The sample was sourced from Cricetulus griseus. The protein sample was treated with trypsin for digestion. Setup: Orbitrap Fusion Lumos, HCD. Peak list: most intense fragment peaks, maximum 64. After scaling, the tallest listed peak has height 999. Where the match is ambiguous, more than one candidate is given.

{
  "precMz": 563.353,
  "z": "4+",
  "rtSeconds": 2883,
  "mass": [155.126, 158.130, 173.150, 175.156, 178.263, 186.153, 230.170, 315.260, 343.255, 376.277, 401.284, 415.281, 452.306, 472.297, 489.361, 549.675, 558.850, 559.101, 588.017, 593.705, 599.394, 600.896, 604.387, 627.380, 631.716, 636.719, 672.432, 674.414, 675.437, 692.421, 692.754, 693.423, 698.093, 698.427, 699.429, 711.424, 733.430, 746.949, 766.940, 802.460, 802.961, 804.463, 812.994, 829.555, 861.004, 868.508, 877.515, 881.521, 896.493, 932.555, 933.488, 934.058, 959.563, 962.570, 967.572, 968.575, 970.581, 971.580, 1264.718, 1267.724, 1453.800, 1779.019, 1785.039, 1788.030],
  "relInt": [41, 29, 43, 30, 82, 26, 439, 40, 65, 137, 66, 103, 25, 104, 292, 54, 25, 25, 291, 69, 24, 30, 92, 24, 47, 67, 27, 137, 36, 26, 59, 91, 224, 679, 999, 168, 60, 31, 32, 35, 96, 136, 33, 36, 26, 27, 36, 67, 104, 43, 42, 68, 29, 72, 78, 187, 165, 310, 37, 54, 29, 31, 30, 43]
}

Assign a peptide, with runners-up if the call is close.
(+229.16)-LEK(+229.16)PAK(+229.16)YEDIK(+229.16)
Match probability: 99%

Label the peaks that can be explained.
ion	m/z
whole tag	230.170
y2	489.361
b9+++	588.017
y8++	711.424
y1	376.277
y5	896.493
b2	472.297
b3++	415.281
y3	604.387
y9+++	593.705
y10+++	636.719
b9++	881.521
b1	343.255
y4	733.430
b8+++	549.675
int(PAK(+229.16)YED)	933.488
a1	315.260
b3	829.555
b6+++	452.306
precursor-H2O++++	558.850
precursor-NH3++++	559.101
y6++	627.380

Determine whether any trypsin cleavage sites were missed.
1, after K6.

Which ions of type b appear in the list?
b1, b2, b3, b6, b8 and b9.

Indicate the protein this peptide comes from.
Glyceraldehyde-3-phosphate dehydrogenase (GAPDH, P17244), residues 247 to 257; number of other genes with the same peptide: 20.

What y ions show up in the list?
y1, y2, y3, y4, y5, y6, y8, y9 and y10.